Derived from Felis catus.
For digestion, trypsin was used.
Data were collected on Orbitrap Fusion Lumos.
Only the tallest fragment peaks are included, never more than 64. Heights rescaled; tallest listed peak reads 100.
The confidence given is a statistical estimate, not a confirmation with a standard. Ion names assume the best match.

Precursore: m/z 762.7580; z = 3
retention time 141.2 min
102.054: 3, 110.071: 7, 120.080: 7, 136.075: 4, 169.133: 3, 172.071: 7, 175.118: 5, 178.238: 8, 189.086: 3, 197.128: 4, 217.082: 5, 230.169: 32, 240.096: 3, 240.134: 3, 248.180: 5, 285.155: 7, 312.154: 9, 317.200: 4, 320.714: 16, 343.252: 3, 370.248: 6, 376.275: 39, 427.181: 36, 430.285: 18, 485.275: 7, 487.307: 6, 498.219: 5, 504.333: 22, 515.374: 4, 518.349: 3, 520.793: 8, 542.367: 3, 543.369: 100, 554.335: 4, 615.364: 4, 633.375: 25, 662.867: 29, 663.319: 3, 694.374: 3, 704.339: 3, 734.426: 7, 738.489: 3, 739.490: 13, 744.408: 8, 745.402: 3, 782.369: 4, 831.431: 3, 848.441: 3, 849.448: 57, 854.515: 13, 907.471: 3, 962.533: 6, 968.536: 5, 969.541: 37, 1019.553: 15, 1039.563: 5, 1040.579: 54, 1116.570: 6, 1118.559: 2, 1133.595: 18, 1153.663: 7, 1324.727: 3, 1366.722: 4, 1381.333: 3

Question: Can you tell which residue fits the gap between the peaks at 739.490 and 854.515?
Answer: They sit 115.025 apart, and that matches aspartate (D) (residue mass 115.027).

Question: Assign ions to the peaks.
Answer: y1 376.28, y2 504.33, y3 633.38, y5 849.45, y6 962.53, y7 1019.55, y8 1133.60, b1 317.20, b2 430.29, b3 543.37, b5 739.49, b6 854.52, b7 969.54, b8 1040.58, b9 1153.66, b11 1324.73, y2-17 487.31, y3-18 615.36, y4-18 744.41, y5-18 831.43, y8-17 1116.57, a3 515.37, int. PV-28 169.13, int. NG 172.07, int. SE-28 189.09, int. PV 197.13, int. SE 217.08, int. ING 285.16, int. PVD 312.15, int. PVDD 427.18, int. PVDDA 498.22, Imm-E 102.05, intact tag 230.17

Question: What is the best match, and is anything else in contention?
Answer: [+229.1629]-SLLPVDDAINGLSEEQK[+229.1629]
ID confidence: 0.99

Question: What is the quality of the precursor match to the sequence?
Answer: The mass error is +0.1 ppm, as the calculated m/z is 762.7580.

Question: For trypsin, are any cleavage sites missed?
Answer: Count: 0.

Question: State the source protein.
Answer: Isovaleryl-CoA dehydrogenase, mitochondrial (IVD, A0ABI7Y7Z3), residues 37 to 53.